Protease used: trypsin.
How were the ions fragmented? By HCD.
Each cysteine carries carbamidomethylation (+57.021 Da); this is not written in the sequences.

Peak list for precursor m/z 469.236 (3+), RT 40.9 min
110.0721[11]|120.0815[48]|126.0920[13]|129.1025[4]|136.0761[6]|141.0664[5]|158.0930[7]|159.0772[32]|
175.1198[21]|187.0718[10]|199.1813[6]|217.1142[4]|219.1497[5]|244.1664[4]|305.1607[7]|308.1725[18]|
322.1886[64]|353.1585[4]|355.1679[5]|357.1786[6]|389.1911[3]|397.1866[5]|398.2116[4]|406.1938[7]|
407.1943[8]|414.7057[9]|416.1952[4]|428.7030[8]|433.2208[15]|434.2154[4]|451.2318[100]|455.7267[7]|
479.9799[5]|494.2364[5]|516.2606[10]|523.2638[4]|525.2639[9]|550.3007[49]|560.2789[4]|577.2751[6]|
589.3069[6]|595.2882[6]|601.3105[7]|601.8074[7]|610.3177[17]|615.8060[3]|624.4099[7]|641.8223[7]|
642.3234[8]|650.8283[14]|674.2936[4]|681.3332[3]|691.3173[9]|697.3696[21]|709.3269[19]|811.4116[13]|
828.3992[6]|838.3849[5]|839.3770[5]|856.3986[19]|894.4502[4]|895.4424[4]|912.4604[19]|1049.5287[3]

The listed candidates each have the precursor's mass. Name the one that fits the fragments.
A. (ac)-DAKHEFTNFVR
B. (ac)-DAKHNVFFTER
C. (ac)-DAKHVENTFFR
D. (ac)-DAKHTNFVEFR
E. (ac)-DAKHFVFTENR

D, peptide (ac)-DAKHTNFVEFR.

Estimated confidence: 0.99
Peak labels: 110.0721 (immonium H), 120.0815 (immonium F), 158.0930 (y1-NH3), 175.1198 (y1), 217.1142 (y3-H2O^2), 305.1607 (y2-NH3), 322.1886 (y2), 353.1585 (int(HTN)), 355.1679 (b6^2), 357.1786 (b3), 428.7030 (b7^2), 433.2208 (y3-H2O), 451.2318 (y3), 494.2364 (b4), 516.2606 (y8-H2O^2), 525.2639 (y8^2), 550.3007 (y4), 577.2751 (b5-H2O), 589.3069 (y9^2), 595.2882 (b5), 681.3332 (a6), 691.3173 (b6-H2O), 697.3696 (y5), 709.3269 (b6), 811.4116 (y6), 828.3992 (a7), 838.3849 (b7-H2O), 839.3770 (b7-NH3), 856.3986 (b7), 894.4502 (y7-H2O), 895.4424 (y7-NH3), 912.4604 (y7), 1049.5287 (y8)